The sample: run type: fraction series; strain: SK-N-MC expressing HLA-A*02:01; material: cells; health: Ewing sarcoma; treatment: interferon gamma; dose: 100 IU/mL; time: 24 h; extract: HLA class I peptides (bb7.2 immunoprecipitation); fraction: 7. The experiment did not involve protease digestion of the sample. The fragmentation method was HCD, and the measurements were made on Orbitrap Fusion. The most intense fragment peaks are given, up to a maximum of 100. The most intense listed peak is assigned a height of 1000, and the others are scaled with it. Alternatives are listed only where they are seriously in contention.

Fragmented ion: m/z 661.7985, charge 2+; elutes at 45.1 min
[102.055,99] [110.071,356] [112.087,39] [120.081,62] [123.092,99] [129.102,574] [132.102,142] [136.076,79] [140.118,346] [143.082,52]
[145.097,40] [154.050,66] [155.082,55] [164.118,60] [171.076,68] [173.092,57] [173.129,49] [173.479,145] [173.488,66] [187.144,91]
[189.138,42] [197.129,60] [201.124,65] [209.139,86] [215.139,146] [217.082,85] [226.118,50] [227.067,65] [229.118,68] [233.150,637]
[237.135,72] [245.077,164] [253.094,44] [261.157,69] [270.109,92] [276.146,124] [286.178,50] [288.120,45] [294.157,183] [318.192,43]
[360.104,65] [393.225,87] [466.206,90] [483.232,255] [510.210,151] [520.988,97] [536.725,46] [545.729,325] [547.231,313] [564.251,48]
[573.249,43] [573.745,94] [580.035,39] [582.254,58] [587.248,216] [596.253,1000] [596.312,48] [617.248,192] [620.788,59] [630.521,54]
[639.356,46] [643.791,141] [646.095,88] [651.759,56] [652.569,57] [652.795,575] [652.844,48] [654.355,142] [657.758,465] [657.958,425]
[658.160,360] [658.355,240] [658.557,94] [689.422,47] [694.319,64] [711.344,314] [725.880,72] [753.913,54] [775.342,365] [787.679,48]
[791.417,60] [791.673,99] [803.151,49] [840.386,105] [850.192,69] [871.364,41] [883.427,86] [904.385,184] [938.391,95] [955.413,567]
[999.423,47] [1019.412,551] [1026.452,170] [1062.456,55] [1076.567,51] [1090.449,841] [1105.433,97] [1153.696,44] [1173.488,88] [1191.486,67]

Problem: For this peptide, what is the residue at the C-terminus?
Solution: That is leucine or isoleucine (L/I).

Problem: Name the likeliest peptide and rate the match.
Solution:
#1 RM(ox)QDLDEDATL (near certain, 99%)

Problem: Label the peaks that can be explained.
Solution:
- Imm-E, 102.055
- Imm-R-NH3, 112.087
- y1, 132.102
- y2-H2O, 215.139
- y2, 233.150
- internal DAT-H2O, 270.109
- a2, 276.146
- y3-H2O, 286.178
- internal DAT, 288.120
- internal DED, 360.104
- b4-CH4SO, 483.232
- b8++, 510.210
- b9-H2O++, 536.725
- b9++, 545.729
- b4, 547.231
- b10-H2O++, 587.248
- b10++, 596.253
- b5-CH4SO, 596.312
- precursor-H2O++, 652.795
- b6-CH4SO, 711.344
- b6, 775.342
- b7-CH4SO, 840.386
- b7, 904.385
- b8-CH4SO, 955.413
- b8, 1019.412
- b9-CH4SO, 1026.452
- a9, 1062.456
- b9, 1090.449
- b10-H2O, 1173.488
- b10, 1191.486

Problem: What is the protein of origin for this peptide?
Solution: Coatomer subunit epsilon (COPE, O14579), residues 171 to 181.

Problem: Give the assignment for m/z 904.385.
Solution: The peak at m/z 904.385 is assigned to b7, which represents the first 7 residues (RMQDLDE), charge 1+.

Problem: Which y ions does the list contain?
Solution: y1 and y2.